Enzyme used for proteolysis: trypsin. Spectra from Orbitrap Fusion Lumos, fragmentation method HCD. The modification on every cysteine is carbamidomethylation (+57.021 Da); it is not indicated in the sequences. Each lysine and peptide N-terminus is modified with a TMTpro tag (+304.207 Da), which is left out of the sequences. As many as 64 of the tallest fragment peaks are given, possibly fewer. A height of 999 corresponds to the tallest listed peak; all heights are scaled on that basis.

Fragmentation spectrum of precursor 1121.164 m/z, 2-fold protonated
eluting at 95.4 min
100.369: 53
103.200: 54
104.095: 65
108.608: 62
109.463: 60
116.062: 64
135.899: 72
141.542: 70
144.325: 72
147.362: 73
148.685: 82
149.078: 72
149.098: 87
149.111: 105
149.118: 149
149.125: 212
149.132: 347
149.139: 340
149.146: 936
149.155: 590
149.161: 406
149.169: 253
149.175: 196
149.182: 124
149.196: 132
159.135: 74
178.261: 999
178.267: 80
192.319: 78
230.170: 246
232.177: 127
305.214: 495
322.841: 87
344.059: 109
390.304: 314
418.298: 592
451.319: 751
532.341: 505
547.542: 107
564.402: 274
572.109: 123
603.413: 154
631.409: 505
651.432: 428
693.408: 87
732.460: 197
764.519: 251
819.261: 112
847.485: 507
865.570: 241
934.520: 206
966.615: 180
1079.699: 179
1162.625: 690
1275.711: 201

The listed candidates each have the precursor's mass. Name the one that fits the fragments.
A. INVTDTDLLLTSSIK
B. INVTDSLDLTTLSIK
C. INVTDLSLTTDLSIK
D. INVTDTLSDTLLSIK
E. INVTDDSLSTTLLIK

(B)
Matching the b and y ions to the spectrum gives 8 for A, 15 for B, 9 for C, 9 for D and 9 for E.

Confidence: secure
Annotated peaks: 305.214 tag ion | 390.304 a1+ | 418.298 b1+ | 451.319 y1+ | 532.341 b2+ | 564.402 y2+ | 603.413 a3+ | 631.409 b3+ | 651.432 y3+ | 732.460 b4+ | 764.519 y4+ | 847.485 b5+ | 865.570 y5+ | 934.520 b6+ | 966.615 y6+ | 1079.699 y7+ | 1162.625 b8+ | 1275.711 b9+